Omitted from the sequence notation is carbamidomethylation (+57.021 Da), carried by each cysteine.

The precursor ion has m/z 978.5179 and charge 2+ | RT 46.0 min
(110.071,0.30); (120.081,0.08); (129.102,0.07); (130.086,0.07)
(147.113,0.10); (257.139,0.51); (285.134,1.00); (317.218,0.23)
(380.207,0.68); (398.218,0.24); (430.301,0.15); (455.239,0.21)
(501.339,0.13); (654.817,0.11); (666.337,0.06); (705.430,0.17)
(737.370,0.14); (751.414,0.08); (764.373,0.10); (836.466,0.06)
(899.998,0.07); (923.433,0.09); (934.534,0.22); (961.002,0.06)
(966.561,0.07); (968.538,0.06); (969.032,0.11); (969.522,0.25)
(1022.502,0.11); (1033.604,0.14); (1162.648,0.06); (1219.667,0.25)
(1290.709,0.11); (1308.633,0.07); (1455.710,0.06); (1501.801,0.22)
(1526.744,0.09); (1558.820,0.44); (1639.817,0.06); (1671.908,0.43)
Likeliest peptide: HFLGPNAGEVTQGFALGIK (almost certain)
Formula: C90H138N24O25
Error: -2.7 ppm
Measured neutral mass: 1955.021 Da
Order not shown by the fragments: H1-F2, P5-N6, T11-Q12, G17-I18
Interpreted peaks: 110.07 H immonium, 120.08 F immonium, 129.10 y1-H2O, 130.09 y1-NH3, 147.11 y1, 257.14 a2, 285.13 b2, 317.22 y3, 380.21 b3-H2O, 398.22 b3, 430.30 y4, 455.24 b4, 501.34 y5, 654.82 b13^2+, 666.34 b6, 705.43 y7, 737.37 b7, 836.47 y17^2+, 923.43 b9, 934.53 y9, 969.52 precursor-H2O^2+, 1022.50 b10, 1033.60 y10, 1162.65 y11, 1219.67 y12, 1290.71 y13, 1308.63 b13, 1455.71 b14, 1501.80 y15, 1526.74 b15, 1558.82 y16, 1639.82 b16, 1671.91 y17

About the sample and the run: Taxonomy: Homo sapiens. The peptide ions were fragmented by HCD.